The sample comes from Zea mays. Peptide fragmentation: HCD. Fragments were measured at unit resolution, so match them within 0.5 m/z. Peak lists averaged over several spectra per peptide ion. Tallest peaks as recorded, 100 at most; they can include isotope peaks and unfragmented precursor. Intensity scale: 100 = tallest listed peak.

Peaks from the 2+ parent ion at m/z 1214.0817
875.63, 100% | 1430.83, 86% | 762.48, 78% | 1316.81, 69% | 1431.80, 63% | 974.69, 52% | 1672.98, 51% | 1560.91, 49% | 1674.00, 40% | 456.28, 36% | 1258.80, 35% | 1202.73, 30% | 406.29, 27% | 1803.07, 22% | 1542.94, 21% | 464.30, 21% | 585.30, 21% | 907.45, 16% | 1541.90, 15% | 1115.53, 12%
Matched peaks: 875.63 -> y7, 1430.83 -> y14, 762.48 -> y6, 1431.80 -> y14 M+1, 974.69 -> y8, 1672.98 -> y16, 1674.00 -> y16 M+1, 1258.80 -> y12, 1542.94 -> y15-NH3, 1541.90 -> y15-H2O
Candidate: AVYEYELEDGGGGLVLELDETR - 0.90
Mods: none; Calculated mass: 2426.1489 Da; Intensity explained: 64%; Bonds covered: 6 of 21; Residues the ladder does not order: A1-E6, L7-E8, D9-G10, G11-L14, E17-R22